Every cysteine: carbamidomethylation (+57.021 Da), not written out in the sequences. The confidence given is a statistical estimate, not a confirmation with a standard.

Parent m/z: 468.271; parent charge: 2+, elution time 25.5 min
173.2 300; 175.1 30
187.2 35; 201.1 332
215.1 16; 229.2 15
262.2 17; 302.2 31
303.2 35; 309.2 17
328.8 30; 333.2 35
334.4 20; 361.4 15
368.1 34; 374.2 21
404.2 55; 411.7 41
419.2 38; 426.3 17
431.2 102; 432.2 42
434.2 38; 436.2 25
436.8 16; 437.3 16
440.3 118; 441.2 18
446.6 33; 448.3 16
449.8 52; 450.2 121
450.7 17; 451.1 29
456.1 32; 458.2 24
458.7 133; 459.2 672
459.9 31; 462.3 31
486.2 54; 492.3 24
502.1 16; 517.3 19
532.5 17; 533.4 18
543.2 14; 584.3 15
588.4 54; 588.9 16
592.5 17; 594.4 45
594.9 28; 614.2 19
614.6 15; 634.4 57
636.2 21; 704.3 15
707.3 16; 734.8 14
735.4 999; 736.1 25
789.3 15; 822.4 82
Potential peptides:
- TVTTVTVSK - 95%
PTMs: none
Explained intensity: 57%
Backbone bonds with an ion: 4 of 8
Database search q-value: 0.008
Source protein: diphosphomevalonate decarboxylase (AB1Y20_012503, A0AB34IIL6)
Observed mass: 934.527 Da
Order taken from the database: T1-V2, T4-V5, V7-K9
Explained peaks:
333.2	y3
434.2	y4
634.4	y6
735.4	y7
201.1	b2
302.2	b3
173.2	a2
459.2	precursor-H2O^2

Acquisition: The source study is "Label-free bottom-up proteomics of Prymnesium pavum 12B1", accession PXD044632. Species of origin: Prymnesium parvum. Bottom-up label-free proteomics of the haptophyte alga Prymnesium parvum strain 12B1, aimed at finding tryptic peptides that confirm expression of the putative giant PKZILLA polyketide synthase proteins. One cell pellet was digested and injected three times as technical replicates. Conditions of this sample: strain: 12B1; material: lyophilized cell pellet; extract: tryptic peptides (urea/SDS lysate). Proteolysis was carried out with trypsin. The instrument was Orbitrap Fusion, and the fragmentation method was CID. Fragment masses are of low resolution, good to about 0.5 m/z.